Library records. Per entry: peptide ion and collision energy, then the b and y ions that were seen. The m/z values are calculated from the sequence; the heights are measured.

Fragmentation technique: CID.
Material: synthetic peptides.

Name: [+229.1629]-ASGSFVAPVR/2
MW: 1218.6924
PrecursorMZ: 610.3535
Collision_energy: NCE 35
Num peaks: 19
175.119 6 y1+
274.187 2 y2+
301.207 19 b1+
371.240 14 y3+
388.239 10 b2+
442.277 13 y4+
445.261 5 b3+
460.253 1 y9++
532.293 13 b4+
541.346 8 y5+
679.361 39 b5+
688.414 8 y6+
775.446 7 y7+
778.430 59 b6+
832.468 18 y8+
849.467 100 b7+
919.500 46 y9+
946.520 5 b8+
1045.588 27 b9+

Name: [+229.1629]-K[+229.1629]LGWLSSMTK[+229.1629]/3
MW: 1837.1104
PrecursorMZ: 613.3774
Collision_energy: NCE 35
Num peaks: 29
188.642 1 y1++
294.218 6 b1++
350.760 9 b2++
376.276 35 y1+
379.270 20 b3++
472.310 99 b4++
477.323 45 y2+
528.852 100 b5++
541.299 4 y7++
569.810 8 y8++
572.368 74 b6++
587.428 10 b1+
608.364 12 y3+
615.884 6 b7++
626.352 2 y9++
681.404 27 b8++
695.396 35 y4+
700.512 3 b2+
731.928 20 b9++
757.534 10 b3+
782.428 70 y5+
895.512 20 y6+
943.613 6 b4+
1056.697 3 b5+
1081.591 3 y7+
1138.613 4 y8+
1143.729 2 b6+
1251.697 2 y9+
1361.802 2 b8+

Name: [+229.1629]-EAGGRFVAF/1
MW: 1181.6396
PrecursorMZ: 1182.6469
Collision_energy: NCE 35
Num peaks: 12
359.213 3 b1+
430.250 4 b2+
487.271 4 b3+
544.293 4 b4+
639.361 3 y5+
696.383 2 y6+
700.394 18 b5+
753.404 5 y7+
824.441 100 y8+
847.462 6 b6+
946.531 11 b7+
1017.568 34 b8+

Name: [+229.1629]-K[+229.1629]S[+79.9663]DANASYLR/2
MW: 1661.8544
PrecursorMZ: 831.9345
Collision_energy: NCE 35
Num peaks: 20
288.203 2 y2+
451.266 4 y3+
527.770 1 b5++
538.298 3 y4+
563.289 2 b6++
587.428 14 b1+
606.805 2 b7++
609.336 7 y5+
688.337 3 b8++
723.378 7 y6+
754.426 12 b2+
794.416 100 y7+
869.453 41 b3+
909.442 18 y8+
940.491 2 b4+
1054.533 5 b5+
1076.441 7 y9+
1125.571 3 b6+
1375.666 1 b8+
1488.750 6 b9+

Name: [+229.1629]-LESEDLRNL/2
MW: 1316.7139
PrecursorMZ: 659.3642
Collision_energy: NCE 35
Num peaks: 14
315.682 3 y5++
343.254 4 b1+
402.246 8 y3+
472.297 9 b2+
515.330 100 y4+
536.795 5 b7++
559.329 5 b3+
630.357 5 y5+
688.371 4 b4+
803.398 81 b5+
846.432 3 y7+
916.482 3 b6+
975.474 1 y8+
1072.584 1 b7+

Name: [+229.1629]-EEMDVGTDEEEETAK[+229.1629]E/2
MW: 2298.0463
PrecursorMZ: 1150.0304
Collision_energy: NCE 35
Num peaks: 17
488.255 5 b2+
505.318 9 y2+
677.403 5 y4+
734.323 55 b4+
806.446 9 y5+
833.391 18 b5+
890.413 14 b6+
935.488 5 y6+
1064.531 5 y7+
1076.504 100 b15++
1106.487 27 b8+
1193.573 14 y8+
1409.648 5 y10+
1466.670 18 y11+
1565.738 23 y12+
1622.658 5 b12+
1811.805 5 y14+

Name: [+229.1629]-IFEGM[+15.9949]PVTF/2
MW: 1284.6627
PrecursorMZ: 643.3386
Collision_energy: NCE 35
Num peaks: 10
267.134 28 y2+
343.254 4 b1+
463.255 60 y4+
490.323 2 b2+
610.291 2 y5+
619.365 4 b3+
823.422 100 b5+
943.423 4 y8+
1019.543 62 b7+
1120.591 2 b8+

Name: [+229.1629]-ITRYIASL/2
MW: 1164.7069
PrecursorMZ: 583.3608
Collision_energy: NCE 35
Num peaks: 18
219.134 16 y2+
290.171 3 y3+
343.254 19 b1+
382.237 26 b4++
403.255 3 y4+
412.237 2 y7++
438.779 36 b5++
444.302 15 b2+
474.297 72 b6++
517.813 100 b7++
566.318 27 y5+
600.403 7 b3+
722.420 8 y6+
763.466 6 b4+
823.467 44 y7+
876.550 15 b5+
947.588 20 b6+
1034.620 6 b7+

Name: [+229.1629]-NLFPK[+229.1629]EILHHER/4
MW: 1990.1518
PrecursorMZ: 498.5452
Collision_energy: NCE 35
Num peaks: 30
175.119 10 y1+
221.114 10 y3++
289.643 36 y4++
304.162 10 y2+
344.213 5 b1+
346.185 12 y5++
402.727 33 y6++
430.921 1 y8+++
441.220 58 y3+
457.297 51 b2+
463.272 14 y9+++
467.249 4 y7++
512.295 3 y10+++
517.654 20 b9+++
529.842 16 b5++
549.989 3 y11+++
563.340 10 b10+++
578.279 60 y4+
594.363 94 b6++
604.366 18 b3+
606.354 49 b11+++
645.878 8 y8++
650.905 90 b7++
691.363 25 y5+
694.404 45 y9++
707.447 100 b8++
767.938 1 y10++
775.977 11 b9++
804.448 3 y6+
933.490 2 y7+

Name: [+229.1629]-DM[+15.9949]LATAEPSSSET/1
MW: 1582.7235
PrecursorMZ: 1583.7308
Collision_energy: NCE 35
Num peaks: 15
492.233 3 b2+
605.317 7 b3+
607.257 8 y6+
676.354 14 b4+
736.300 1 y7+
777.401 14 b5+
848.439 24 b6+
977.481 100 b7+
979.421 3 y10+
1074.534 3 b8+
1161.566 5 b9+
1239.541 3 y12+
1248.598 5 b10+
1335.630 5 b11+
1464.673 27 b12+

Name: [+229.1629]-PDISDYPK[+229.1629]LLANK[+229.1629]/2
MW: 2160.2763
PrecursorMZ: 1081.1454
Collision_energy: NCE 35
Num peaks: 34
376.276 5 y1+
442.250 31 b2+
490.319 7 y2+
555.334 8 b3+
561.356 8 y3+
621.421 5 y7++
642.366 5 b4+
674.440 9 y4+
687.887 3 b8++
702.953 48 y8++
744.429 3 b9++
757.393 100 b5+
760.466 2 y9++
787.524 8 y5+
800.971 6 b10++
803.982 4 y10++
836.490 6 b11++
860.524 17 y11++
893.511 8 b12++
918.038 1 y12++
920.456 20 b6+
1017.509 12 b7+
1144.782 4 y6+
1241.835 33 y7+
1374.767 6 b8+
1404.898 95 y8+
1487.851 8 b9+
1519.925 7 y9+
1600.935 9 b10+
1606.957 15 y10+
1671.972 6 b11+
1720.041 20 y11+
1786.015 7 b12+
1835.068 1 y12+

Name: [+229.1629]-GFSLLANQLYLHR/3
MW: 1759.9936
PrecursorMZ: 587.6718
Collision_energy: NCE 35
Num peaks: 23
175.119 13 y1+
294.666 10 y4++
312.178 21 y2+
351.208 10 y5++
415.238 15 y6++
425.262 46 y3+
434.260 5 b2+
472.259 82 y7++
507.778 26 y8++
521.292 56 b3+
564.320 18 y9++
634.376 100 b4+
701.409 82 y5+
747.460 95 b5+
793.948 41 b12++
818.497 72 b6+
829.468 26 y6+
932.540 8 b7+
943.511 18 y7+
1014.548 13 y8+
1060.599 13 b8+
1173.683 3 b9+
1449.830 3 b11+

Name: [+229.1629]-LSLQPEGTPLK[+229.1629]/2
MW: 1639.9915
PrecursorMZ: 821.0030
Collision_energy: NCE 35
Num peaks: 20
343.254 10 b1+
376.276 12 y1+
430.286 14 b2+
485.792 1 y7++
489.360 1 y2+
543.370 19 b3+
586.413 38 y3+
671.429 87 b4+
687.460 5 y4+
744.482 25 y5+
768.482 1 b5+
873.524 4 y6+
897.524 15 b6+
954.546 6 b7+
970.577 100 y7+
1055.593 20 b8+
1098.636 7 y8+
1211.720 7 y9+
1265.730 7 b10+
1298.752 14 y10+